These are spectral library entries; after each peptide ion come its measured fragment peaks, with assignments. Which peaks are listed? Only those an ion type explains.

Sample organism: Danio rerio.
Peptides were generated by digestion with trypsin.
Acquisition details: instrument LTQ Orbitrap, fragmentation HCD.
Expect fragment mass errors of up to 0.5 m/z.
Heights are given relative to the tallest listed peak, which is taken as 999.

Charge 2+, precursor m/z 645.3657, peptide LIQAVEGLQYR
175.13 168 y1
199.21 870 a2
227.11 307 b2
338.15 177 y2 or b3-NH3
355.21 281 b3
426.28 295 b4
427.23 101 b4 iso1
466.32 190 y3
523.40 637 y9-H2O++
579.41 119 y4
747.39 105 y6-H2O
765.33 999 y6
766.24 246 y6 iso1
864.44 730 y7
865.44 229 y7 iso1
935.43 969 y8
936.41 383 y8 iso1
1046.53 249 y9-NH3
1047.46 100 y9-NH3 iso1
1063.55 834 y9
1064.52 284 y9 iso1
1176.81 38 y10
Est. probability: 0.99

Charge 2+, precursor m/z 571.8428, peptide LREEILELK
129.17 225 y1-H2O
147.16 367 y1
260.25 504 y2
270.27 24 b2
389.29 61 y3
502.36 72 y4
528.36 45 b4
613.37 48 a5
615.37 52 y5
616.50 13 y5 iso1
641.33 257 b5
642.40 54 b5 iso1
754.46 278 b6
755.44 103 b6 iso1
855.46 141 y7-H2O or a7
866.49 23 b7-NH3
883.45 999 b7
884.44 423 b7 iso1
968.50 98 a8
996.52 286 b8
997.47 156 b8 iso1
Est. probability: 0.99